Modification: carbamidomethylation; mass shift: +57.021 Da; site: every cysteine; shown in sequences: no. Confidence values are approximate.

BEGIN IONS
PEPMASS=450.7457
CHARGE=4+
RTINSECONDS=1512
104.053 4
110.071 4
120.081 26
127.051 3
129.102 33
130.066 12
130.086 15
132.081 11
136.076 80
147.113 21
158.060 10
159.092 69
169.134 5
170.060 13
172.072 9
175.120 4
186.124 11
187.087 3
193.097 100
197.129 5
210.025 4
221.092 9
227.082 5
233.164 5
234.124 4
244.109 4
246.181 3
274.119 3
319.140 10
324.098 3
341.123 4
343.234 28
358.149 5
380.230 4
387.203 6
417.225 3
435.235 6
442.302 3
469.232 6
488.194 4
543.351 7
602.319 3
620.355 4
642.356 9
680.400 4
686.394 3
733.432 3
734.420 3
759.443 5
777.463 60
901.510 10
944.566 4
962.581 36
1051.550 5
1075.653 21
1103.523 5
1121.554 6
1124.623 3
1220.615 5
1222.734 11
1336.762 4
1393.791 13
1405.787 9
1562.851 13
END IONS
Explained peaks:
147.113	y1 +K
246.181	y2 +V
343.234	y3 +P
442.302	y4 +V
543.351	y5 +T
777.463	y7 +PH
962.581	y9 +GK
1075.653	y10 +I
1222.734	y11 +F
1336.762	y12 +N
1393.791	y13 +G
221.092	b2 +GY
129.102	y1-H2O
130.086	y1-NH3
759.443	y7-H2O
380.230	y7-H2O(2+)
944.566	y9-H2O
1562.851	y14-NH3
1103.523	b10-NH3
193.097	a2
169.134	internal-VP-CO
172.072	internal-GN
186.124	internal-GK
197.129	internal-VP
244.109	internal-WG
319.140	internal-GNF
358.149	internal-WGN
435.235	internal-PHTV
110.071	Imm-H
120.081	Imm-F
136.076	Imm-Y
159.092	Imm-W
What it could be: {"GYWGNFIGKPHTVPVK": "confident"}
PTMs: none
Elemental formula: C87H126N22O20
Monoisotopic mass: 1798.9519 Da
Bond coverage: 12 of 15
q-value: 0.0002
Observed mass: 1798.954 Da

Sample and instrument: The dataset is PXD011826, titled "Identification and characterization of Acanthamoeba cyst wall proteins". Organism: Acanthamoeba castellanii str. Neff. Experimental condition: strain: Neff; material: purified mature cyst walls. Proteins were cut into peptides with trypsin.